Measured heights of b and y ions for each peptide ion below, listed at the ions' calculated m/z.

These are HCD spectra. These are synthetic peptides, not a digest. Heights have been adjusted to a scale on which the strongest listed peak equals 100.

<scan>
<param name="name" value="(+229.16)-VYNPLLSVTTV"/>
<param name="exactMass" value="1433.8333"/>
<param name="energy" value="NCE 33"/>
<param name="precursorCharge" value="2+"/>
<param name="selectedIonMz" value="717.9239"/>
<mzs>118.086 219.134 320.182 329.239 492.302 606.345 703.398 816.482 929.566 1016.598 1115.666 1216.714</mzs>
<intensities>1 20 8 5 6 100 3 50 35 23 7 3</intensities>
<ion>"y1" "y2" "y3" "b1" "b2" "b3" "b4" "b5" "b6" "b7" "b8" "b9"</ion>
</scan>

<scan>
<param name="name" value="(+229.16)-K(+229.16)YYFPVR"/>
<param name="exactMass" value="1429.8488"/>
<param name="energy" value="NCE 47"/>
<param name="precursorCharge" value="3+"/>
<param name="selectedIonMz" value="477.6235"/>
<mzs>175.119 186.124 274.187 294.218 371.240 375.749 457.281 518.309 530.815 587.428 681.372 750.491 844.435 913.555</mzs>
<intensities>100 1 4 33 23 64 52 8 6 5 4 3 5 2</intensities>
<ion>"y1" "y3 2+" "y2" "b1 2+" "y3" "b2 2+" "b3 2+" "y4" "b4 2+" "b1" "y5" "b2" "y6" "b3"</ion>
</scan>

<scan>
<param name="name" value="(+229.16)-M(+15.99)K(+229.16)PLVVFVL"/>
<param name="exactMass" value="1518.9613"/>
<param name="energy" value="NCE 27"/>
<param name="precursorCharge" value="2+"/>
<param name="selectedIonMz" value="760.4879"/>
<mzs>231.170 377.206 378.239 472.804 522.338 571.872 645.406 694.941 734.464 786.512 1043.669 1142.737 1143.770 1289.806</mzs>
<intensities>3 1 2 2 16 38 73 100 2 1 2 3 2 2</intensities>
<ion>"y2" "b1" "y3" "b4 2+" "b5 2+" "b6 2+" "b7 2+" "b8 2+" "b2" "y7" "b5" "b6" "y8" "b7"</ion>
</scan>